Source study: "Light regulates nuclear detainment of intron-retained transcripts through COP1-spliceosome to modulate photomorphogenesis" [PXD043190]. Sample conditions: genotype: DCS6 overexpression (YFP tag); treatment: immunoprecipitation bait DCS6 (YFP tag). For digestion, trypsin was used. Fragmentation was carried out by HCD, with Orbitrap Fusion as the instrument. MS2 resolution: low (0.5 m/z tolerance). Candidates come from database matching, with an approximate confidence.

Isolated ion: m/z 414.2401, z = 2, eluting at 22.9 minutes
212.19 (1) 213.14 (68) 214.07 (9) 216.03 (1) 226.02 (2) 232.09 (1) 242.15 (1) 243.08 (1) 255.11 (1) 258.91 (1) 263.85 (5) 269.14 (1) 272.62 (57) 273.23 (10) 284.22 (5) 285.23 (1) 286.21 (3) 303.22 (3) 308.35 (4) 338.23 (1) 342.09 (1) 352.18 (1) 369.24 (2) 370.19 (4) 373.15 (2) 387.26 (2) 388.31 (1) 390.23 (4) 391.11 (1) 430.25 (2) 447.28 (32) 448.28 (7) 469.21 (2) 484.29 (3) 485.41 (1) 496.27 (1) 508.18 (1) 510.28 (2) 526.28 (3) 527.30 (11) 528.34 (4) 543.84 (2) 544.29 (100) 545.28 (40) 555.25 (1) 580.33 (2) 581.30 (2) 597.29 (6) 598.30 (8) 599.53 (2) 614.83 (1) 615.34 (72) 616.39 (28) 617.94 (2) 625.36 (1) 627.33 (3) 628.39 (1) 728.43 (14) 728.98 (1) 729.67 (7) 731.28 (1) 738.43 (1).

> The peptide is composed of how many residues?
8 residues in total.

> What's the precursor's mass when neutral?
The value is 826.466 Da, the product of (m/z − 1.00728) and 2.

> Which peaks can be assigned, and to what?
213.14 b2 | 272.62 y5++ | 284.22 b3 | 286.21 y2-NH3 | 303.22 y2 | 308.35 y6++ | 390.23 y3 | 391.11 y3 iso1 | 430.25 y4-NH3 | 447.28 y4 | 448.28 y4 iso1 | 526.28 y5-H2O | 527.30 y5-NH3 | 528.34 y5-NH3 iso1 | 544.29 y5 | 545.28 y5 iso1 | 597.29 y6-H2O | 598.30 y6-NH3 | 615.34 y6 | 616.39 y6 iso1 | 728.43 y7

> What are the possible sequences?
{"VLAPGSQR": 0.98}

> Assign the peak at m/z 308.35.
That peak, m/z 308.35, is y6++: the last 6 residues (APGSQR), charge 2+.

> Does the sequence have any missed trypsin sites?
None present.